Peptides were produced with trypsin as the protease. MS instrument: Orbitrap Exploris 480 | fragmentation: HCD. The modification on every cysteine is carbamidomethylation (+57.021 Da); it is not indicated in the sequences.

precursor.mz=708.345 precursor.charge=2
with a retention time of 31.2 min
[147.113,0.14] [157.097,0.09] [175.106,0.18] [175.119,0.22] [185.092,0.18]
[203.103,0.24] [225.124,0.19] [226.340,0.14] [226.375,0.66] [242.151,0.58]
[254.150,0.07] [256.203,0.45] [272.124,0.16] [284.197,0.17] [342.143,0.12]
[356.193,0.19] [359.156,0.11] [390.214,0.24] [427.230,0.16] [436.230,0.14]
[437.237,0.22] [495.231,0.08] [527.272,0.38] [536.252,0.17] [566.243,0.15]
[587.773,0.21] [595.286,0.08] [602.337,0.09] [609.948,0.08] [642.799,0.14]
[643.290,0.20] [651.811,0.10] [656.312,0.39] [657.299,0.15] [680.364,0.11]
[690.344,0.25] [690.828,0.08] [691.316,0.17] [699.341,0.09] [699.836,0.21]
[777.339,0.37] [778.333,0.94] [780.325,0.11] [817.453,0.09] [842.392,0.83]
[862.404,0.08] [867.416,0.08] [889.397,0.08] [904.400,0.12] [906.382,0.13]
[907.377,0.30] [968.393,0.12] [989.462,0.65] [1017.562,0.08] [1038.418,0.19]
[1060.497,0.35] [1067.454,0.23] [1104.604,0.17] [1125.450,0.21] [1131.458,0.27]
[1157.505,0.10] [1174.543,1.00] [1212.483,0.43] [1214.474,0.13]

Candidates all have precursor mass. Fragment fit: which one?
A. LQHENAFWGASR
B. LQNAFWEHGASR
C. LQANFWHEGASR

Answer: B
Matched b and y ions by option: 6 for A, 14 for B and 11 for C.

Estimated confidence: confident
Matched peaks: y10+ (1174.543); y7+ (842.392); y8+ (989.462); b2+ (242.151); y6+ (656.312); y5+ (527.272); y9+ (1060.497); y4+ (390.214); y1+ (175.119); y10++ (587.773); precursor-NH3++ (699.836); y11-NH3++ (643.290); b3+ (356.193); b2-NH3+ (225.124); b4+ (427.230); y11-H2O++ (642.799); y10-NH3+ (1157.505); y11++ (651.811); precursor-H2O++ (699.341); y8++ (495.231)